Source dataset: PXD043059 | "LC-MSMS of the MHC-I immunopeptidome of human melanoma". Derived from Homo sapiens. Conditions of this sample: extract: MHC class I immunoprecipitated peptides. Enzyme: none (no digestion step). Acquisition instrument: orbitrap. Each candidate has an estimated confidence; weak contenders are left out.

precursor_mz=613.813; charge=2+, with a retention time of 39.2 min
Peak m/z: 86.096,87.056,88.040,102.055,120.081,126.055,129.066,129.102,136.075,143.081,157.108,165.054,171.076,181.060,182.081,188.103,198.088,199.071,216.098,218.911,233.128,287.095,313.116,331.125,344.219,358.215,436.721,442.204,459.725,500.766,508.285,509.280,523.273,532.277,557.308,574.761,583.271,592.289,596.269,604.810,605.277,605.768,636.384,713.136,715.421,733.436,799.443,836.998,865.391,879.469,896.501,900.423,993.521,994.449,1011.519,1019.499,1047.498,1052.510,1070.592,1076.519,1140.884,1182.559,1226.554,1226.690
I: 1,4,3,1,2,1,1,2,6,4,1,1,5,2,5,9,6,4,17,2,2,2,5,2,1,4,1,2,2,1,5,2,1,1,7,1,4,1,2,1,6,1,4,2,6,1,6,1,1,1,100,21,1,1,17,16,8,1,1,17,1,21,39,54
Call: NTDPYKRAVY [99%]
Elemental formula: C55H83N15O17
Theoretical neutral mass: 1225.6091 Da
Share of listed intensity explained: 45%
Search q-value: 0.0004
From protein: Nuclear pore complex protein Nup93 (NUP93, Q8N1F7)
Neutral mass: 1225.611 Da
Annotation: 87.056 [a1], 88.040 [Imm-D], 136.075 [Imm-Y], 182.081 [y1], 188.103 [a2], 198.088 [b2-H2O], 199.071 [b2-NH3], 216.098 [b2], 313.116 [b3-H2O], 331.125 [b3], 508.285 [y4], 523.273 [b9^2], 604.810 [precursor-H2O^2], 636.384 [y5], 715.421 [internal PYKRAV], 799.443 [y6], 879.469 [y7-NH3], 896.501 [y7], 993.521 [y8-H2O], 1011.519 [y8]